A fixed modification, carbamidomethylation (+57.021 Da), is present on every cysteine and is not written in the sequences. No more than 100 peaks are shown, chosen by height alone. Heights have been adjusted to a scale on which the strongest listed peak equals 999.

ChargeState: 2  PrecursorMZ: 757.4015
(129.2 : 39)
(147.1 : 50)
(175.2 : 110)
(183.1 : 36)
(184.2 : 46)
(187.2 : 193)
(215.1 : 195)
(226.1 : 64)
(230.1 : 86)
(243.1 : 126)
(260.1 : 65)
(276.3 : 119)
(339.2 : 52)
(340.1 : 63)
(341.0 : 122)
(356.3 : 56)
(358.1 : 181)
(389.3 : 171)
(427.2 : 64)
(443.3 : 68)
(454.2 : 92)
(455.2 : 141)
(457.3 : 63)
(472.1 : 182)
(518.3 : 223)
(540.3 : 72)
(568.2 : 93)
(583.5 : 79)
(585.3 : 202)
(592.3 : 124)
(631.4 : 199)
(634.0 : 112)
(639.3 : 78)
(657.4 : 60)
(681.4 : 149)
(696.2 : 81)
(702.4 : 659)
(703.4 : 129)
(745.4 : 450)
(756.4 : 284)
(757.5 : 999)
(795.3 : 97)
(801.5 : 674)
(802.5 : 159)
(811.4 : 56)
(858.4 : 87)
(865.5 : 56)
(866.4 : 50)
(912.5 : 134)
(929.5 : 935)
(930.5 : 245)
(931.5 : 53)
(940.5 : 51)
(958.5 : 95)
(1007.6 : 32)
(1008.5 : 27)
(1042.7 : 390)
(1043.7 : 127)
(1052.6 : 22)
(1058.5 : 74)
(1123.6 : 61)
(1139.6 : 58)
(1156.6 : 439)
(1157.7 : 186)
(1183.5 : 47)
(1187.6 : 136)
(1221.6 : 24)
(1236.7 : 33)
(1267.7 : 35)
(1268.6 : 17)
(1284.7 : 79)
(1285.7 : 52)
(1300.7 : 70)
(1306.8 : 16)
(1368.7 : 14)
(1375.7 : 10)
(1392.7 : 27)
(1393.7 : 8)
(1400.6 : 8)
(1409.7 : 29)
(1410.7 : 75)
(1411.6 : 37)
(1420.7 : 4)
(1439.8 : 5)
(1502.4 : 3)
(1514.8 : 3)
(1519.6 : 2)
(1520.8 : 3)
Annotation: y1 at 175.2 | b2 at 230.1 | y2 at 276.3 | b3-H2O at 340.1 | b3-NH3 at 341.0 | b3 at 358.1 | y3 at 389.3 | b4-H2O at 454.2 | b4-NH3 at 455.2 | b4 at 472.1 | y4 at 518.3 | b5-NH3 at 568.2 | b5 at 585.3 | y5 at 631.4 | y11-H2O^2 at 634.0 | b6-NH3 at 696.2 | y6 at 702.4 | y6 M+1 at 703.4 | b7-NH3 at 795.3 | y7 at 801.5 | y7 M+1 at 802.5 | b8-H2O at 865.5 | y8-NH3 at 912.5 | y8 at 929.5 | y8 M+1 at 930.5 | y9 at 1042.7 | y9 M+1 at 1043.7 | y10-NH3 at 1139.6 | y10 at 1156.6 | y10 M+1 at 1157.7 | b11-NH3 at 1221.6 | y11-NH3 at 1267.7 | y11-NH3 M+1 at 1268.6 | y11 at 1284.7 | y11 M+1 at 1285.7
Call: NDQNLQVALELTR - very high
Chemical formula: C63H108N20O23
Matched intensity: 59%
Cleavages seen: 11 of 12
From protein: Importin-7 (ipo7, Q6NYN3)
Taxon: Danio rerio
Neutral mass: 1512.788 Da
Order taken from the database: N1-D2

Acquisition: Material from Danio rerio was analysed. Sample conditions: material: extracellular vesicles. Protease: trypsin. Spectra from LTQ Orbitrap, fragmentation method HCD. Fragment masses are of low resolution, good to about 0.5 m/z.